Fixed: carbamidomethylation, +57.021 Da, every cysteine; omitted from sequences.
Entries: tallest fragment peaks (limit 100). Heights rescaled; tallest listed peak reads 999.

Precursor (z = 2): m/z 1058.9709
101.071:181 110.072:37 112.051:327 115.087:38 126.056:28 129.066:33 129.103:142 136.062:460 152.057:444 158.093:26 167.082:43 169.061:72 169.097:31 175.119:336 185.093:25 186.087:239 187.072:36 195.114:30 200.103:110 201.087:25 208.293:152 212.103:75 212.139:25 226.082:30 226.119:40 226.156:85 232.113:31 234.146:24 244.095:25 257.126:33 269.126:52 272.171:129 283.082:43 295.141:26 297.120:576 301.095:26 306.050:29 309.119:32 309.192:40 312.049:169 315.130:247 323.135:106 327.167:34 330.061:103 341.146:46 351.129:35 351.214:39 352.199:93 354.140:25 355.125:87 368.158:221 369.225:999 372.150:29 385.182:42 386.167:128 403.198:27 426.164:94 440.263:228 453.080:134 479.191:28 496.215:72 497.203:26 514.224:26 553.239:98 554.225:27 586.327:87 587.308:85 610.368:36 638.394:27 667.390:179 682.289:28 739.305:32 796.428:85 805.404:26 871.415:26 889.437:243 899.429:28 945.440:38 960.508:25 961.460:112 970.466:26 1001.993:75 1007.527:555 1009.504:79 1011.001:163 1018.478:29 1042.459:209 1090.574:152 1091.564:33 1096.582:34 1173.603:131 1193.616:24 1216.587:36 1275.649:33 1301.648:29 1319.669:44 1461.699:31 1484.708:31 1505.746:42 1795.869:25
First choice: EGQAQGEGATT(+79.97)PNEGGLAPPR
Estimated confidence: highly likely, 90%
Alternatives: EGQAQGEGAT(+79.97)TPNEGGLAPPR (less likely, 5%)
Modifications: phosphorylation on T11; Monoisotopic mass: 2115.9222 Da; Matched intensity: 55%; Cleavages seen: 12 of 20
Peak annotations for the leading candidate: immonium Q 101.071; int(GA) 129.066; y1-NH3 158.093; b2-H2O 169.061; int(AP) 169.097; y1 175.119; int(GQ) 186.087; b2 187.072; int(PP) 195.114; int(QA) 200.103; int(PN) 212.103; int(NE-H2O) 226.082; int(NE) 244.095; int(GQA) 257.126; y2 272.171; b3-H2O 297.120; b3 315.130; int(PNE-H2O) 323.135; int(PNE) 341.146; y3-H2O 351.214; y3-NH3 352.199; b4-H2O 368.158; y3 369.225; int(QGEG) 372.150; int(GQAQ) 385.182; b4 386.167; y4 440.263; b5-H2O 496.215; b5-NH3 497.203; b5 514.224; b6-H2O 553.239; b6-NH3 554.225; y6 610.368; y7 667.390; b8-H2O 739.305; y8 796.428; y10 1007.527; y11-H3PO4 1090.574; y11-H3PO4 isotope 1091.564; y14-H3PO4 1319.669; y16-H3PO4 1505.746

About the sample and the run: The sample is from Neurospora crassa. Sample conditions: strain: FGSC 2489; genotype: wild type; medium: Vogel's salts, pre-grown on 2% sucrose; treatment: no carbon; time: 1 hour; extract: IMAC phosphopeptide enrichment. Spectra were acquired on Q Exactive.